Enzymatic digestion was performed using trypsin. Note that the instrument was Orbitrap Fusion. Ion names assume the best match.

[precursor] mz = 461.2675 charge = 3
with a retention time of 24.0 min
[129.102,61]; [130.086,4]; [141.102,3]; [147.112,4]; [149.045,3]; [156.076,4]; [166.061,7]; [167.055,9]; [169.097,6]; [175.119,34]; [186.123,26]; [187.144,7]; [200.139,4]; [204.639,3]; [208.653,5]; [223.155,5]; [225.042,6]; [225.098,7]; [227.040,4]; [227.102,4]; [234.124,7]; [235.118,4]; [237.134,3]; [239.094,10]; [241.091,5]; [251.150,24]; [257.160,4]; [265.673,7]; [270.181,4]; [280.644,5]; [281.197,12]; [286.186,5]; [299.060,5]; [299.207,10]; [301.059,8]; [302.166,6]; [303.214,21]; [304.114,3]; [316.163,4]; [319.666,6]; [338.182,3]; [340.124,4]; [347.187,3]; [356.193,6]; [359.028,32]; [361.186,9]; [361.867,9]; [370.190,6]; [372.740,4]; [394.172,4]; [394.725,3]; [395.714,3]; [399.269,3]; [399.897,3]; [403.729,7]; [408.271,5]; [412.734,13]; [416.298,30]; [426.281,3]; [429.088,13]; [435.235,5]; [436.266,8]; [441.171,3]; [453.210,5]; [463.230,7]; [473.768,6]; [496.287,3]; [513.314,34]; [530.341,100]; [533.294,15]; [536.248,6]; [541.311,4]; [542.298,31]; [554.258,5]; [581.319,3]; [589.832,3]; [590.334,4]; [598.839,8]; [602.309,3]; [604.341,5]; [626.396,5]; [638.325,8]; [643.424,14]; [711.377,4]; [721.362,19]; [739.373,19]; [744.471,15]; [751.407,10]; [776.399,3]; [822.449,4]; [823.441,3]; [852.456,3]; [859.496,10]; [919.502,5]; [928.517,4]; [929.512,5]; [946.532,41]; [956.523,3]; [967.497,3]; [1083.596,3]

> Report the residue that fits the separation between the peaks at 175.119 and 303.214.
Between the peaks lies a gap of 128.095, matching lysine (K), for which the residue mass is 128.095.

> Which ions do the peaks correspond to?
530.34 y4+; 946.53 y8+; 175.12 y1+; 513.31 y4-NH3+; 542.30 y9++; 416.30 y3+; 186.12 b2+; 251.15 int. LH; 303.21 y2+; 739.37 b7+; 721.36 b7-H2O+; 533.29 y9-H2O++; 744.47 y6+; 643.42 y5+; 281.20 b3-H2O+; 299.21 b3+; 859.50 y7+; 361.87 y9+++; 361.19 b7-H2O++; 436.27 b4+; 638.33 b6+; 598.84 y10++; 225.10 int. HS; 265.67 y4++; 169.10 b2-NH3+; 473.77 y8++; 370.19 b7++; 319.67 b6++; 453.21 int. LHSD; 929.51 y8-NH3+; 626.40 y5-NH3+; 604.34 b11++; 408.27 a4+; 208.65 y3++; 223.16 int. LH-CO; 286.19 y2-NH3+; 711.38 a7+; 590.33 y10-H2O++ iso1; 257.16 y4-NH3++; 928.52 y8-H2O+; 200.14 y3-NH3++; 340.12 int. HSD; 372.74 y6++; 141.10 b3-H2O++; 589.83 y10-H2O++; 338.18 int. LHS; 399.27 y3-NH3+; 441.17 int. HSDT; 852.46 b8+; 304.11 int. SDT; 1083.60 y9+

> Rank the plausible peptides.
* GKLHSDTINLKR	very strong
Further peaks fit a co-eluting peptide: PEVHPAFANSGKK (3+), giving 147.11 y1+; 227.10 b2+; 463.23 b4+; 751.41 y7+; 822.45 y8+; 919.50 y9+